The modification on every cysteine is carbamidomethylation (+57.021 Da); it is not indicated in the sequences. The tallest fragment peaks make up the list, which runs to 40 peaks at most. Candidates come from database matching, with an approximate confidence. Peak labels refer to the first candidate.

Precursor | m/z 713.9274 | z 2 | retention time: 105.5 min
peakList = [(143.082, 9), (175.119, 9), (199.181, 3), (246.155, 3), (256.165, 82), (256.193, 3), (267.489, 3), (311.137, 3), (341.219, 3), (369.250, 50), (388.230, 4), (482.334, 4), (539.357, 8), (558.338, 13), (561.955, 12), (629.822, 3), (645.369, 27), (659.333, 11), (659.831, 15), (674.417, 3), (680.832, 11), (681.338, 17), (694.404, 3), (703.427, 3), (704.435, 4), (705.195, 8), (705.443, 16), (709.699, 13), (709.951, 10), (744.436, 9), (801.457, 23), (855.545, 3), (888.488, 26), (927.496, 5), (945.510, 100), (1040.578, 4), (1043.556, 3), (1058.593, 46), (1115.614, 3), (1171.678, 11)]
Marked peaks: 143.082 -> b1 | 175.119 -> y1 | 246.155 -> y2 | 256.165 -> b2 | 369.250 -> b3 | 388.230 -> y4 | 482.334 -> b4 | 539.357 -> b5 | 558.338 -> y6 | 645.369 -> y7 | 744.436 -> y8 | 801.457 -> y9 | 888.488 -> y10 | 927.496 -> y11-H2O | 945.510 -> y11 | 1040.578 -> y12-H2O | 1058.593 -> y12 | 1171.678 -> y13
Top candidate: (+43.01)-VIIIGSGVSGLAAAR
Reliability: highly likely, 90%
Formula: C62H111N19O19 | Theoretical neutral mass: 1425.8304 Da | Matched intensity: 74% | Backbone bonds with an ion: 12 of 14 | From protein: Lysine-specific histone demethylase 1A (KDM1A, O60341) | Residues: 281-295 | Protein's organism: Homo sapiens | Observed mass: 1425.840 Da | Residues the ladder does not order: G10-L11

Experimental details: Material from Homo sapiens was analysed. The sample: strain: NB4; material: cells; medium: RPMI-1640; method: label-free nanoLC-MS/MS, Q Exactive, Top10 HCD. Digestion enzyme: trypsin. Ions fragmented via HCD.